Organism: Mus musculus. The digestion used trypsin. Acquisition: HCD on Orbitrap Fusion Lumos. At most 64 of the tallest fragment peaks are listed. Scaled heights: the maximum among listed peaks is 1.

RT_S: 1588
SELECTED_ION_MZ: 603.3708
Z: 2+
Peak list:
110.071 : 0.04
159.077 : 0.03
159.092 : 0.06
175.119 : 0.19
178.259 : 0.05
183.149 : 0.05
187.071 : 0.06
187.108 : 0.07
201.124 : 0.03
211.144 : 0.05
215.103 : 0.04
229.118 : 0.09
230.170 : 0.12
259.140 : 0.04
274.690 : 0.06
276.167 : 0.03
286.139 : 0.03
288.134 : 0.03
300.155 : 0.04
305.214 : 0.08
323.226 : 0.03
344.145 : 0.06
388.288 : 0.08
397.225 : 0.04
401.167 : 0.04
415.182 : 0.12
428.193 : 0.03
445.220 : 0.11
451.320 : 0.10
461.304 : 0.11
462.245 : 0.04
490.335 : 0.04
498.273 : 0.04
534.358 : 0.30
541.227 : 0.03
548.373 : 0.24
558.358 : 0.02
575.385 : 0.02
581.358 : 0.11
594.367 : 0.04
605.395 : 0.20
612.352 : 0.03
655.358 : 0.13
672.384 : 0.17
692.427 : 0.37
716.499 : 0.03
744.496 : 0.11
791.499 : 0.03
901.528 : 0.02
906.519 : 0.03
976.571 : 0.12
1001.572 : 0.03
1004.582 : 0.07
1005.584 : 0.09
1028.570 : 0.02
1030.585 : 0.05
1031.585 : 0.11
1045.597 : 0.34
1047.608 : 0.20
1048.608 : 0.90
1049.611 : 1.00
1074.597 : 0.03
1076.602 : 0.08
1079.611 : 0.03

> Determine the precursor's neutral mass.
In daltons, 1204.727, from (m/z − 1.00728) × 2.

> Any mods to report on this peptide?
Yes, modified as follows: a TMTpro tag on K2.

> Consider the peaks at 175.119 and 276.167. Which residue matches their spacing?
That is a gap of 101.048, so it matches threonine (T) (residue mass 101.048).

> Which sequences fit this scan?
TK[TMTpro]PIWTR
How sure: 0.90

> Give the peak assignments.
y1 (175.119), y2 (276.167), y3 (462.245), y5 (672.384), b2 (534.358), b4 (744.496), y2-NH3 (259.140), y3-NH3 (445.220), y5-NH3 (655.358), a4 (716.499), parent-H2O++ (594.367), W immonium (159.092), whole tag (305.214)